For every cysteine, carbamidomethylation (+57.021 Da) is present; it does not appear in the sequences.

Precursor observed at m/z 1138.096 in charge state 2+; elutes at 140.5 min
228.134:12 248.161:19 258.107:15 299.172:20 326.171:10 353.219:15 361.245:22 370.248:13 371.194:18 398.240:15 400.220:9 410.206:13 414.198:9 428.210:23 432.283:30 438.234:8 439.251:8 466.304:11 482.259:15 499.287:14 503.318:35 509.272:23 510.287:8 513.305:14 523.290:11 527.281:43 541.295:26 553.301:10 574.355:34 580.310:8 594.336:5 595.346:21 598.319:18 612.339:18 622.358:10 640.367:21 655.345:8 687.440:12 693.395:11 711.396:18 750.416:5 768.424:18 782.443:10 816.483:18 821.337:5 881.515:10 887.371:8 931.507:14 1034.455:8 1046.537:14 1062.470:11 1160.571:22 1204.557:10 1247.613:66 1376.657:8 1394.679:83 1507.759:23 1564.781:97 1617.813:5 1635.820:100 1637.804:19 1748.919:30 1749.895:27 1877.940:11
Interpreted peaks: 248.161 y2 | 361.245 y3 | 432.283 y4 | 503.318 y5 | 574.355 y6 | 687.440 y7 | 816.483 y8 | 931.507 y9 | 1046.537 y10 | 1160.571 y11 | 1247.613 y12 | 1394.679 y13 | 1507.759 y14 | 1564.781 y15 | 1635.820 y16 | 1748.919 y17 | 1877.940 y18 | 398.240 b5 | 527.281 b6 | 640.367 b7 | 711.396 b8 | 768.424 b9 | 881.515 b10 | 1376.657 y13-H2O | 1617.813 y16-H2O | 509.272 b6-H2O | 622.358 b7-H2O | 693.395 b8-H2O | 750.416 b9-H2O | 370.248 a5 | 499.287 a6 | 228.134 GLG internal | 258.107 GAE internal | 299.172 GLGA internal | 371.194 LGAE internal
Proposed peptides:
* VGLGAEIAGLFSNDDELAAALTK [almost certain, 99%]
Mods: none | Molecular formula: C100H163N25O35 | Calculated monoisotopic mass: 2274.1743 Da | Backbone bonds with an ion: 17 of 22 | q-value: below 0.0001 | Species: Bdellovibrio bacteriovorus | Order not shown by the fragments: V1-A5, T22-K23

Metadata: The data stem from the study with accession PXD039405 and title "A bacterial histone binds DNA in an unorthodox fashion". Sample conditions: organism: Bdellovibrio bacteriovorus; material: cells; extract: whole cell extract; method: Q Exactive, HCD, 120 min gradient. Proteins were subjected to digestion with trypsin. These are HCD spectra.